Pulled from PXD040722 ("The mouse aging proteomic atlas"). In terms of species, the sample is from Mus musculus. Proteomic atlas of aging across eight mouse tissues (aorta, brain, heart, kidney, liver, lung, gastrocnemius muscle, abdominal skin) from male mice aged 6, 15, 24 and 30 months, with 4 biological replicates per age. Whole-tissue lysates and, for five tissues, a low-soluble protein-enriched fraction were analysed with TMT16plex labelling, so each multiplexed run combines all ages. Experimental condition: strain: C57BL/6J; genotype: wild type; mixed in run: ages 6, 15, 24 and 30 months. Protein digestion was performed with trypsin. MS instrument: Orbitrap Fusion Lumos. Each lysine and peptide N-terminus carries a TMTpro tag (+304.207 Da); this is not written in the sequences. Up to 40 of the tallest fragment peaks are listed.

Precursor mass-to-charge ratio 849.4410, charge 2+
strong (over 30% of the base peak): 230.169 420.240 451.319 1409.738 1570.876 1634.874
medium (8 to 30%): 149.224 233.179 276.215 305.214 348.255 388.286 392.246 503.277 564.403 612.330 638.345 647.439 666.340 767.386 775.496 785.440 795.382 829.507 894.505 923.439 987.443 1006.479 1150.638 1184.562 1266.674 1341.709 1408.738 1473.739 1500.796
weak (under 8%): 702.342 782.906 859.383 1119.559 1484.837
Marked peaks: 305.214 tag ion | 392.246 a1 | 420.240 b1 | 451.319 y1 | 503.277 b2-CH4SO | 564.403 y2 | 647.439 y3-CH4SO | 666.340 b3-CH4SO | 702.342 a3 | 775.496 y4-CH4SO | 795.382 b4-CH4SO | 859.383 b4 | 923.439 b5-CH4SO | 987.443 b5
Putative peptide: DM(+15.99)YEQM(+15.99)LK
Reliability: 99%
Other contenders: none close
Formula: C61[13C]14H122N12[15N]4O23S2; Calculated mass: 1696.8661 Da; Cleavages seen: 5 of 7; Taxon: Mus musculus; Precursor neutral mass: 1696.867 Da